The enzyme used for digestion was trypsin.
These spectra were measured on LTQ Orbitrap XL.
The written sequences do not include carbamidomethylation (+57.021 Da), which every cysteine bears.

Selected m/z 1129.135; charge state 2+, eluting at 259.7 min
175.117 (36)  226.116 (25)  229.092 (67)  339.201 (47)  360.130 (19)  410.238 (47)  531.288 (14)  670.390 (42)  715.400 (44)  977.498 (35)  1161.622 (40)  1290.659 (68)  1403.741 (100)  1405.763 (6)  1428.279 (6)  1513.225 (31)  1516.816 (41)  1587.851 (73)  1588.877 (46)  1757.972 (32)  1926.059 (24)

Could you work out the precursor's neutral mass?
2256.255 Da, found by subtracting 1.00728 from the m/z and multiplying the difference by 2.

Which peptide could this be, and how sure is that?
1. AIFPAGLAILEAIFDALELNR (99%)

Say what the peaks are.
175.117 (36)[y(1)]  226.116 (25)[int PAG]  229.092 (67)[unknown]  339.201 (47)[int PAGL]  360.130 (19)[unknown]  410.238 (47)[int PAGLA]  531.288 (14)[y(4)]  670.390 (42)[b(7)]  715.400 (44)[y(6)]  977.498 (35)[y(8)]  1161.622 (40)[y(10)]  1290.659 (68)[y(11)]  1403.741 (100)[y(12)]  1405.763 (6)[unknown]  1428.279 (6)[unknown]  1513.225 (31)[unknown]  1516.816 (41)[y(13)]  1587.851 (73)[y(14)]  1588.877 (46)[unknown]  1757.972 (32)[y(16)]  1926.059 (24)[y(18)]

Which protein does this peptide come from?
Exopolyphosphatase (ppx, Q88CG5), residues 269 to 289.

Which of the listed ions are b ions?
b7.

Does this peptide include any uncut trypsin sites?
There are none.

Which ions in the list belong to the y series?
y1, y4, y6, y8, y10, y11, y12, y13, y14, y16 and y18.